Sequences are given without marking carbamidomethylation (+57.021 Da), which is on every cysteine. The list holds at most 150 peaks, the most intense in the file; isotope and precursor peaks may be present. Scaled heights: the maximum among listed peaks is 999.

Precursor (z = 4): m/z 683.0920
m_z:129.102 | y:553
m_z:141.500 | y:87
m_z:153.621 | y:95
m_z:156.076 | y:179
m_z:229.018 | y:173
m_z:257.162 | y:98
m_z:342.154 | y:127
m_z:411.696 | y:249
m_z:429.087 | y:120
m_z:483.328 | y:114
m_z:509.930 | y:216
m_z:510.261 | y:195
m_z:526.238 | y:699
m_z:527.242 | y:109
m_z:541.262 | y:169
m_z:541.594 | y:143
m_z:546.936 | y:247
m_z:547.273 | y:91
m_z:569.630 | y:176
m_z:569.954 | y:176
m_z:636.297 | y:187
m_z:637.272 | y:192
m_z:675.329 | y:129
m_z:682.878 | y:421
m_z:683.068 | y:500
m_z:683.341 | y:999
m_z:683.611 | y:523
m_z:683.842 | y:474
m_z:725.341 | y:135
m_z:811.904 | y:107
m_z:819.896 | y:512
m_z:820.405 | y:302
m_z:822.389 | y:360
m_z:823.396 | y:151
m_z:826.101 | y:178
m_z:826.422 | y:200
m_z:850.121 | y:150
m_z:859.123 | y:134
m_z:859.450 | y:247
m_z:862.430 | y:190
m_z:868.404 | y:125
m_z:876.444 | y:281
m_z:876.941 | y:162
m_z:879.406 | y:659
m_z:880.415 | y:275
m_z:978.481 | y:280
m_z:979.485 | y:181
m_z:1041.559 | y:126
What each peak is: 342.154 y2, 526.238 y4, 725.341 y6, 822.389 y7, 411.696 y7^2+, 879.406 y8, 978.481 y9, 257.162 b2, 819.896 b14^2+, 546.936 b14^3+, 876.444 b15^2+, 636.297 y5-18, 637.272 y5-17, 527.242 y4 M+1, 547.273 b14^3+ M+1, 820.405 b14^2+ M+1, 823.396 y7 M+1, 876.941 b15^2+ M+1, 880.415 y8 M+1, 979.485 y9 M+1
Best candidate: KQVEVTVHKGDECQLVGPAQPSHW, probability 90%
Modifications: only the fixed ones
Bonds covered: 8 of 23
Taxon: Homo sapiens
Order taken from the database: K1-Q2, V3-Q14, A19-Q20, P21-S22, H23-W24

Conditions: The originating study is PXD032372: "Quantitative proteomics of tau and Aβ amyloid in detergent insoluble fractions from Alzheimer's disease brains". Sample source (organism): Homo sapiens. Experimental condition: material: frontal cortex; clinical group: Alzheimer's disease. The proteins had been digested by Lys-N. For these measurements the instrument was Orbitrap Eclipse and fragmentation was done by HCD.